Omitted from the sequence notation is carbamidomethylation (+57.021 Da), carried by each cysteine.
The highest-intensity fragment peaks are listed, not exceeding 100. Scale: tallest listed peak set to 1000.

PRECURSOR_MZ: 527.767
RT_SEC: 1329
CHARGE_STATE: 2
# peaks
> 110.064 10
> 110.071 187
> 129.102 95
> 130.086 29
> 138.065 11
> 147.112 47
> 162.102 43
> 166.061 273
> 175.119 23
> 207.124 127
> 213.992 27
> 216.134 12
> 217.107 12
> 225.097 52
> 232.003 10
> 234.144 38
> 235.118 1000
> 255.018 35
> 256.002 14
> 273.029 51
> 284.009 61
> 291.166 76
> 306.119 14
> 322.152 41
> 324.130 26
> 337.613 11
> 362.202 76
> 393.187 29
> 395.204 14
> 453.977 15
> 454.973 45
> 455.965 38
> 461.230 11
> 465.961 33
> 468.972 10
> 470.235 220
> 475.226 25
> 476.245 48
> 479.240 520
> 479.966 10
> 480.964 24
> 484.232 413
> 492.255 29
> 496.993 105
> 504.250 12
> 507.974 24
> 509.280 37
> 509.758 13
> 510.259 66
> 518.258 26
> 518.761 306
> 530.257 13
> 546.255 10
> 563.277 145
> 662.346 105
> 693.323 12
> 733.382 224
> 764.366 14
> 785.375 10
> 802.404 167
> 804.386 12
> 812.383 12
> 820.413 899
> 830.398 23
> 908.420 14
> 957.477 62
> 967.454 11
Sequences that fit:
  PHSAVSNAGSK (99%)
Modifications: none
Share of listed intensity explained: 74%
Source protein: WD repeat-containing protein 20 (WDR20, Q8TBZ3)
Position in protein: 436-446
Protein's organism: Homo sapiens
Neutral mass: 1053.519 Da
Annotated peaks: {"y1": 147.112, "y2": 234.144, "y3": 291.166, "y4": 362.202, "y5": 476.245, "y6": 563.277, "y7": 662.346, "y8": 733.382, "y9": 820.413, "y10": 957.477, "y10²⁺": 479.240, "b2": 235.118, "b3": 322.152, "b4": 393.187, "b5": 492.255, "b7": 693.323, "b8": 764.366, "b10": 908.420, "y1-H2O": 129.102, "y1-NH3": 130.086, "y2-H2O": 216.134, "y6-NH3": 546.255, "y9-H2O": 802.404, "y10-H2O²⁺": 470.235, "b2-H2O": 217.107, "a2": 207.124, "prec-H2O²⁺": 518.761, "internal HS": 225.097, "internal HSAV": 395.204, "imm. H": 110.071}

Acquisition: The origin of the sample is Homo sapiens. Which fragmentation method? HCD.